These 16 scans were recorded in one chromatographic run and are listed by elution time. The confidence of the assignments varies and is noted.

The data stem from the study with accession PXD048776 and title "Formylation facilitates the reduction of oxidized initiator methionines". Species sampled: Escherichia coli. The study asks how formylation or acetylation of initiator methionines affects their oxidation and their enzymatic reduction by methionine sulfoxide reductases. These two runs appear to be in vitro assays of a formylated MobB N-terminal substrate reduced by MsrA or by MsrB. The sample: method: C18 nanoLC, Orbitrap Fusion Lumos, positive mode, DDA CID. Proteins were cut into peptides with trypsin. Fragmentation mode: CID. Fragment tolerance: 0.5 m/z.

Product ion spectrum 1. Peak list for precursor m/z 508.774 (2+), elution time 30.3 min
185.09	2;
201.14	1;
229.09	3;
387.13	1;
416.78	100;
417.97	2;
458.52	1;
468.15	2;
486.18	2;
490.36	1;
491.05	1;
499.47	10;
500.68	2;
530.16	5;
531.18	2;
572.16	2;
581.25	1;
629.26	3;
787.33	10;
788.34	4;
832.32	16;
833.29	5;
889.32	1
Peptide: VEGTVLN[Deamidated]QR
How sure: less likely, 30%
Also possible: VEGTVLNQ[Deamidated]R - less likely, 15%; VEGTVLNQR at M+1 - less likely, 10%; ALDGELRDK - less likely, 10%
Fragment annotation (first sequence):
mz,ion
229.09,b2
387.13,b4
468.15,b5-H2O
486.18,b5
499.47,p-H2O++
581.25,b6-H2O

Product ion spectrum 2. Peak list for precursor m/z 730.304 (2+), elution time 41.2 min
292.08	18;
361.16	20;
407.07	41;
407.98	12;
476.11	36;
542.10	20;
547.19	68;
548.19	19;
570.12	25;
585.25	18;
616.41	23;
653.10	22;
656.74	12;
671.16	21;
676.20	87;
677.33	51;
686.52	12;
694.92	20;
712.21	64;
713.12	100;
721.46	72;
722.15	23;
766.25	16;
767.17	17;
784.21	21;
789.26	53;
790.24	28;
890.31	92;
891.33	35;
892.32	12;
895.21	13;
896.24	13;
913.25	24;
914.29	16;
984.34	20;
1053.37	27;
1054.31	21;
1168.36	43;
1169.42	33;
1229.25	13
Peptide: M[Dioxidation]QDYTLEADEGR
How sure: highly likely, 85%
Fragment annotation:
mz,ion
292.08,b2
361.16,y3
407.07,b3
407.98,b3 isotope
476.11,y4
542.10,a4
547.19,y5
548.19,y5 isotope
570.12,b4
653.10,b5-H2O
671.16,b5
676.20,y6
721.46,p-H2O++
722.15,p-NH3++
766.25,b6-H2O
767.17,b6-NH3
784.21,b6
789.26,y7
790.24,y7 isotope
890.31,y8
891.33,y8 isotope
895.21,b7-H2O
913.25,b7
914.29,b7 isotope
984.34,b8
1053.37,y9
1054.31,y9 isotope
1168.36,y10
1169.42,y10 isotope

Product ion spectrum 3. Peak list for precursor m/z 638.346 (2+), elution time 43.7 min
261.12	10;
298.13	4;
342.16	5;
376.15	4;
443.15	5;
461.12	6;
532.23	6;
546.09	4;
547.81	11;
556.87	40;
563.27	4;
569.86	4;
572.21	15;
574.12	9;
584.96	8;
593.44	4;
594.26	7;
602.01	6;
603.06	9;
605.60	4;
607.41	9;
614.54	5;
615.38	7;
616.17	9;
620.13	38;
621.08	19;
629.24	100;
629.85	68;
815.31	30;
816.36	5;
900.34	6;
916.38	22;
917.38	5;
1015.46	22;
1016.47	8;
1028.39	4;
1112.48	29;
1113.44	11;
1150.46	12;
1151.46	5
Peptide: [Delta:H(2)C(2)]-HPVTPWGVQTK
How sure: more likely than not, 80%
Fragment annotation:
mz,ion
261.12,b2
342.16,b3-H2O
376.15,y3
443.15,b4-H2O
461.12,b4
532.23,y5
547.81,y10-H2O++
556.87,y10++
629.24,p-H2O++
815.31,y7
816.36,y7 isotope
900.34,b8
916.38,y8
917.38,y8 isotope
1015.46,y9
1016.47,y9 isotope
1028.39,b9
1112.48,y10
1113.44,y10 isotope

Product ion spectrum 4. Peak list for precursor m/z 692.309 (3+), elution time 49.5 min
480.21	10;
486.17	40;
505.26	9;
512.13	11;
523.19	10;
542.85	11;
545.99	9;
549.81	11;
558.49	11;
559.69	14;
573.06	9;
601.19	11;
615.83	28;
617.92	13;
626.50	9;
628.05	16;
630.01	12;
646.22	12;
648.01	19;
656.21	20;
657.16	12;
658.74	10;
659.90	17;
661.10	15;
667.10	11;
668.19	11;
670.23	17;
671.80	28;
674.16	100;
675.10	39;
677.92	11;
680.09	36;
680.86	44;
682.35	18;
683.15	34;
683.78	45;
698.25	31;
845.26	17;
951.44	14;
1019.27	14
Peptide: TVTHM[Dioxidation]QDEAANFPDPVDR
How sure: less likely, 30%
Fragment annotation:
mz,ion
480.21,y8++
486.17,y4
523.19,b9++
549.81,b10-H2O++
601.19,y5
615.83,b11++ or y11++
658.74,y17+++
698.25,y6
845.26,y7 or b7

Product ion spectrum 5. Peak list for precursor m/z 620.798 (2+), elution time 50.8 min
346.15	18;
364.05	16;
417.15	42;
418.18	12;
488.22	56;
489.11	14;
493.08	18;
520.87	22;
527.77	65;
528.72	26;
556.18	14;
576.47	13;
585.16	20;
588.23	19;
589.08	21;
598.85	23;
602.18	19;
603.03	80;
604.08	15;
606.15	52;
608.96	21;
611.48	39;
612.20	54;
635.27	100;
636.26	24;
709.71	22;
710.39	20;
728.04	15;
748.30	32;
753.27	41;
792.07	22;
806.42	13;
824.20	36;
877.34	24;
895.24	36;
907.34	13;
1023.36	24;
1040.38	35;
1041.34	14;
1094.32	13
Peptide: AEM[Dioxidation]ELFAAQAK
How sure: highly likely, 90%
Fragment annotation:
mz,ion
346.15,y3
364.05,b3
417.15,y4
418.18,y4 isotope
488.22,y5
489.11,y5 isotope
493.08,b4
520.87,y9++
585.16,y10++
588.23,b5-H2O
606.15,b5
611.48,p-H2O++
635.27,y6
636.26,y6 isotope
748.30,y7
753.27,b6
824.20,b7
877.34,y8
895.24,b8
1023.36,b9
1040.38,y9
1041.34,y9 isotope
1094.32,b10

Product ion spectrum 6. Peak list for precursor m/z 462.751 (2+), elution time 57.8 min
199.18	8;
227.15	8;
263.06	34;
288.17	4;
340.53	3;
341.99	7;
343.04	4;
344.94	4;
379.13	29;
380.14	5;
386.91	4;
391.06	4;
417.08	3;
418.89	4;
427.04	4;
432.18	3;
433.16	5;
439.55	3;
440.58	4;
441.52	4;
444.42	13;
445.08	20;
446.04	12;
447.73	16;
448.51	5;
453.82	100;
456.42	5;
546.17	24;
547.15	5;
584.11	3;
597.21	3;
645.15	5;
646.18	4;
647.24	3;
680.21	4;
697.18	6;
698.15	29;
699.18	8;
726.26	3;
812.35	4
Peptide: LLTW[Dioxidation]GFR
How sure: highly likely, 90%
Fragment annotation:
mz,ion
199.18,a2
227.15,b2
379.13,y3
380.14,y3 isotope
453.82,p-H2O++
546.17,b4
547.15,b4 isotope
597.21,y4
680.21,y5-H2O
698.15,y5
699.18,y5 isotope

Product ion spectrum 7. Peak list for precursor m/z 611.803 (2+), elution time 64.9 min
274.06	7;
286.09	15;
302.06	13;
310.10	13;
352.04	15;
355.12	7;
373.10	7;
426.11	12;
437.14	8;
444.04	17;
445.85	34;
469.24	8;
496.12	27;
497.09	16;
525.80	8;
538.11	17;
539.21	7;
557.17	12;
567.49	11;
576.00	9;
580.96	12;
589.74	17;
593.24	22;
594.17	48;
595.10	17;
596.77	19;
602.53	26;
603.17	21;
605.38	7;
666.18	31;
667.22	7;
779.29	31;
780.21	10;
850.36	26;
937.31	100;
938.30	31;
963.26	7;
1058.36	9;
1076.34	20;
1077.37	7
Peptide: DGISALQM[Dioxidation]DIK
How sure: highly likely, 90%
Fragment annotation:
mz,ion
286.09,b3
355.12,b4-H2O
373.10,b4
426.11,b5-H2O
444.04,b5
469.24,y8++
525.80,y9++
538.11,y4
557.17,b6
602.53,p-H2O++
666.18,y5
779.29,y6
780.21,y6 isotope
850.36,y7
937.31,y8
938.30,y8 isotope
963.26,b9
1058.36,b10-H2O
1076.34,b10
1077.37,b10 isotope

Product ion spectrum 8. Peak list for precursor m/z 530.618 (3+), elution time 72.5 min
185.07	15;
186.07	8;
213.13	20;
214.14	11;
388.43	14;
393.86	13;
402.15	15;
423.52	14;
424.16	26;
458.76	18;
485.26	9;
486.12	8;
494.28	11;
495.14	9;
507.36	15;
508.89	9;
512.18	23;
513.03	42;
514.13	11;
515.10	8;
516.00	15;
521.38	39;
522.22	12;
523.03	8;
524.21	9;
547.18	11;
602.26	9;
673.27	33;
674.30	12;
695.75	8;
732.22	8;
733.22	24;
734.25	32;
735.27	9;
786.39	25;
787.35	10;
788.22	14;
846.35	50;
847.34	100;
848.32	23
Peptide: KEGM[Oxidation]NNIIAAIEAAK at M+1
How sure: less likely, 25%
Fragment annotation:
mz,ion
402.15,b7++
458.76,b8++
485.26,b9-H2O++
494.28,b9++
507.36,y10++
602.26,y6
673.27,y7
674.30,y7 isotope
786.39,y8
787.35,y8 isotope

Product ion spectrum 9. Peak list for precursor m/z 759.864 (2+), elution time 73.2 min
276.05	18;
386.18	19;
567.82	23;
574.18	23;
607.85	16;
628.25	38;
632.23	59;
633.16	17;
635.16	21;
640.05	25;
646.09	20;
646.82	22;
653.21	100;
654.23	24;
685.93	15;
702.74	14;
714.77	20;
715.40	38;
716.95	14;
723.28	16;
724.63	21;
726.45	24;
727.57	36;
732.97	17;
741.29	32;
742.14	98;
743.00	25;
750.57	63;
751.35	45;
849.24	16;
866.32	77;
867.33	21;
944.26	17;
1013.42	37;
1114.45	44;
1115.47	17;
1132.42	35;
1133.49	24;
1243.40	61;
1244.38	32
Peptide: FQETFNVGSFASGK
How sure: highly likely, 90%
Fragment annotation:
mz,ion
276.05,b2
635.16,b5-H2O
653.21,y7 or b5
750.57,p-H2O++
849.24,b7-NH3
866.32,y9
867.33,y9 isotope
1013.42,y10
1114.45,y11
1115.47,y11 isotope
1243.40,y12
1244.38,y12 isotope

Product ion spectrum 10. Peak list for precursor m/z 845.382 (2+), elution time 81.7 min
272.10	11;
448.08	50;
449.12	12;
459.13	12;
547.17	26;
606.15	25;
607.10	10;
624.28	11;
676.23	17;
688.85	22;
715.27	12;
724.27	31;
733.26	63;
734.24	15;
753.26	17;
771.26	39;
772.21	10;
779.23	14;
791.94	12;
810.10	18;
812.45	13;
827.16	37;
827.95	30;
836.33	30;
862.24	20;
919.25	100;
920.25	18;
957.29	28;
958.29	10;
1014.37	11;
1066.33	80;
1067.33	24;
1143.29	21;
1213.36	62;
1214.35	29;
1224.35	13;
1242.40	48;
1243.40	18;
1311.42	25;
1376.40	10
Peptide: EIAYFFGEGEVC[Carbamidomethyl]P[Oxidation]R
How sure: more likely than not, 75%
Fragment annotation:
mz,ion
448.08,y3
459.13,b4-H2O
547.17,y4
606.15,b5-H2O
607.10,b5-H2O isotope
624.28,b5
676.23,y5
688.85,y11++
715.27,y6-H2O or y12-H2O++
724.27,y12++
733.26,y6
734.24,y6 isotope
753.26,b6-H2O
771.26,b6
772.21,b6 isotope
836.33,p-H2O++
862.24,y7
919.25,y8
920.25,y8 isotope
957.29,b8
958.29,b8 isotope
1014.37,b9
1066.33,y9
1067.33,y9 isotope
1143.29,b10
1213.36,y10
1214.35,y10 isotope
1224.35,b11-H2O
1242.40,b11
1243.40,b11 isotope
1376.40,y11

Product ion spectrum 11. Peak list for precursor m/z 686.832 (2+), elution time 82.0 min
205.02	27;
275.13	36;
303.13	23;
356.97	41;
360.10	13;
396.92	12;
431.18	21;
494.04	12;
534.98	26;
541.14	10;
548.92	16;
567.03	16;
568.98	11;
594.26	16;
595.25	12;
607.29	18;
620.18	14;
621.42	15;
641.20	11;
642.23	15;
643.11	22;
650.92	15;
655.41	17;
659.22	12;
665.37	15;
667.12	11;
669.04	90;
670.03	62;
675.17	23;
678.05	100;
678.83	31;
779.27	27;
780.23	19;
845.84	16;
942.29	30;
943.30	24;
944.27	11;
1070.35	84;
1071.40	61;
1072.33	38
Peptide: [Delta:H(2)C(2)]-YIGAYTALM[Oxidation]DGR
How sure: highly likely, 85%
Fragment annotation:
mz,ion
275.13,a2
303.13,b2
360.10,b3
431.18,b4
494.04,y4
594.26,b5
607.29,y5
678.05,p-H2O++
779.27,y7
942.29,y8
1070.35,y10
1071.40,y10 isotope

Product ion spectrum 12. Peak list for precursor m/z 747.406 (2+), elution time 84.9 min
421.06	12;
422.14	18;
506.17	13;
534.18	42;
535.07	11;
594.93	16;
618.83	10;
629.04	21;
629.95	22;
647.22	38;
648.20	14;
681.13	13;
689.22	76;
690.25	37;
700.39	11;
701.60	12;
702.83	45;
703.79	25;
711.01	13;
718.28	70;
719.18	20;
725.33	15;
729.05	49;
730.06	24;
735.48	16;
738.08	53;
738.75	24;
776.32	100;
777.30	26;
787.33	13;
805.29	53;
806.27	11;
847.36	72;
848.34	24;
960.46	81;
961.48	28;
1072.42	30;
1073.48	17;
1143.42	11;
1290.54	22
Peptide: M[Dioxidation]ISGILASPGIAFGK
How sure: more likely than not, 80%
Fragment annotation:
mz,ion
421.06,b4
422.14,y4
506.17,a5
534.18,b5
647.22,b6
648.20,b6 isotope
689.22,y7
690.25,y7 isotope
718.28,b7
719.18,b7 isotope
738.08,p-H2O++
776.32,y8
777.30,y8 isotope
787.33,b8-H2O
805.29,b8
806.27,b8 isotope
847.36,y9
848.34,y9 isotope
960.46,y10
961.48,y10 isotope
1072.42,b11
1073.48,y11
1143.42,b12
1290.54,b13

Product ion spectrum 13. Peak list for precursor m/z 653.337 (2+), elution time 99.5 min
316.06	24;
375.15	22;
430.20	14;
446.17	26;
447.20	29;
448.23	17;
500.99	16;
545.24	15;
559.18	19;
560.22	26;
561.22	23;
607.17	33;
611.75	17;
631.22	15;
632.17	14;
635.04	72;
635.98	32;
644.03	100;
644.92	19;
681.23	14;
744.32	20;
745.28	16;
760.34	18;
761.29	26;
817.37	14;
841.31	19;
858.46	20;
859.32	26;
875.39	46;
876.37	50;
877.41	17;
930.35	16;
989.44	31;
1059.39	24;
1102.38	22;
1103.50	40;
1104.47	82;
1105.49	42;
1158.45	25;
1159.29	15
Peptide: EDAIIMALPISM at M+2
How sure: more likely than not, 70%
Also possible: FEVLVEVNDNK - less likely, 5%
The fragments do not clearly separate these candidates.
Fragment annotation (first sequence):
mz,ion
316.06,b3
447.20,y4
560.22,y5
631.22,y6
744.32,b7
875.39,y8
1059.39,y10

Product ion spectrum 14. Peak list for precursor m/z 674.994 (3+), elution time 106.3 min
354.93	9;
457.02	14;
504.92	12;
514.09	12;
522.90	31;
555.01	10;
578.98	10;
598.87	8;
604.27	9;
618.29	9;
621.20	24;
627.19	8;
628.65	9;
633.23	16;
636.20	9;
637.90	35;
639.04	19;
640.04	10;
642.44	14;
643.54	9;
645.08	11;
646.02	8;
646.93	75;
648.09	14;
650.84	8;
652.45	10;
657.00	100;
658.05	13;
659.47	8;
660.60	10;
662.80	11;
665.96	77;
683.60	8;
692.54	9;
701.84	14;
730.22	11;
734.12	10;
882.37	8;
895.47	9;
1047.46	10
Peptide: TLDDVIEGADIFLGC[Carbamidomethyl]SGP[Oxidation]K
How sure: less likely, 35%
Fragment annotation:
mz,ion
555.01,y10++
621.20,y6
636.20,b12-H2O++
645.08,b12++
657.00,b6
658.05,b6 isotope
683.60,y13++
701.84,b13++
730.22,b14++
734.12,y7
882.37,b17++

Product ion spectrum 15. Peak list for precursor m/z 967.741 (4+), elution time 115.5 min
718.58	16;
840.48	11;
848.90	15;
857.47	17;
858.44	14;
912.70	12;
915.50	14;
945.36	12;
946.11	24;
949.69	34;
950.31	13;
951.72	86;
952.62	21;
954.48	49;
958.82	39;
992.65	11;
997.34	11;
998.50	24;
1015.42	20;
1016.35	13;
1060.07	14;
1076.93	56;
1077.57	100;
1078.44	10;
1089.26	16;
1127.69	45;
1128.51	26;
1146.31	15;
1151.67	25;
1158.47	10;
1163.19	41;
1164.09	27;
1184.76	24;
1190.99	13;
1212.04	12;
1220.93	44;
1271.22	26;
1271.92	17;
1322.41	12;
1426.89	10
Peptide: LAIVSTSN[Deamidated]AGTPLTTDATPLLTVDVWEHAYYIDYR
How sure: less likely, 30%
Also possible: LAIVSTSNAGTPLTTDATPLLTVDVWEHAYYIDYR at M+1 - less likely, 10%
Fragment annotation (first sequence):
mz,ion
718.58,y17+++
840.48,b9-H2O
915.50,b10
945.36,y7-H2O
951.72,y24+++
954.48,b20-H2O++
998.50,b11-H2O or y26-H2O+++
1076.93,y17++
1127.69,y18++
1163.19,y19++
1220.93,y20++
1271.22,y21++
1426.89,y24++

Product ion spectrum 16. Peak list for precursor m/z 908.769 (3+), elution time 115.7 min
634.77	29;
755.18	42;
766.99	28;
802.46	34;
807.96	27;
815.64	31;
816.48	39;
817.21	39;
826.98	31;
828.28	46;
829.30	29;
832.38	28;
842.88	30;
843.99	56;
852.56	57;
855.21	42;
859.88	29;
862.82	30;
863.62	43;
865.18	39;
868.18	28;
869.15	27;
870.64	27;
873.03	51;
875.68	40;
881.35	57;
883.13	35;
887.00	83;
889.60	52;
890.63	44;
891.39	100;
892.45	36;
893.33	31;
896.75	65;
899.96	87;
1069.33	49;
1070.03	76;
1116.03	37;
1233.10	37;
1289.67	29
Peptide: no reliable match